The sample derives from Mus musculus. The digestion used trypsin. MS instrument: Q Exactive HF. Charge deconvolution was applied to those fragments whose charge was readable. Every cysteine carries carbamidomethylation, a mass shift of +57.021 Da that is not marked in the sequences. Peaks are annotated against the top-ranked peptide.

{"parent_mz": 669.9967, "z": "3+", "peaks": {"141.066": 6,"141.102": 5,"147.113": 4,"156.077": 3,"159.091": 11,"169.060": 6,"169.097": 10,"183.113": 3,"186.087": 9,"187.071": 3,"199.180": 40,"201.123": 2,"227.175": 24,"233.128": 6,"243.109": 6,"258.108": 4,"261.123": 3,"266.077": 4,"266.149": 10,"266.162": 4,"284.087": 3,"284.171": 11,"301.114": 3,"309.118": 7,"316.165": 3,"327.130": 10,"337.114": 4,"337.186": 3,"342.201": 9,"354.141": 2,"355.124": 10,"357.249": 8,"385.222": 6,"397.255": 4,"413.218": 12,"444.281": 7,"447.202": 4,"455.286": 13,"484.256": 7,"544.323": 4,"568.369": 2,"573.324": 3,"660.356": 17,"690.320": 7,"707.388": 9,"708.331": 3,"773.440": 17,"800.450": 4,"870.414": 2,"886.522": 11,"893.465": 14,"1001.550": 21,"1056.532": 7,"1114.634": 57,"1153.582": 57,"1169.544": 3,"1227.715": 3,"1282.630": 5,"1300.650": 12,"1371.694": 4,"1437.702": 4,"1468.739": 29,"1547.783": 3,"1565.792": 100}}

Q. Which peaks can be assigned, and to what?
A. [(147.113, "y1"), (284.171, "y2"), (397.255, "y3"), (544.323, "y4"), (707.388, "y5"), (893.465, "y6"), (1056.532, "y7"), (1153.582, "y8"), (1300.650, "y9"), (1371.694, "y10"), (1468.739, "y11"), (1565.792, "y12"), (186.087, "b2"), (243.109, "b3"), (708.331, "b8"), (266.162, "y2-H2O"), (169.060, "b2-NH3"), (354.141, "b4-H2O"), (355.124, "b4-NH3"), (690.320, "b8-H2O"), (141.102, "int AP-CO"), (169.097, "int AP"), (187.071, "int GE"), (233.128, "int PY-CO"), (258.108, "int GEA"), (261.123, "int PY"), (266.149, "int APP"), (301.114, "int NGE"), (316.165, "int PAF"), (337.186, "int APPA"), (413.218, "int PPAF"), (447.202, "int PYW"), (870.414, "int PYWYFL"), (159.091, "imm. W")]

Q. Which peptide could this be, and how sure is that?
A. ANGEAPPAFPYWYFLHK
Certainty: firm

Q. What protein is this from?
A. Isoform 3 of Elongation factor 1-delta (Eef1d, P57776-3), residues 307 to 323 (not unique: other genes encoding it, 1).

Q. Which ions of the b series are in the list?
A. b2, b3 and b8.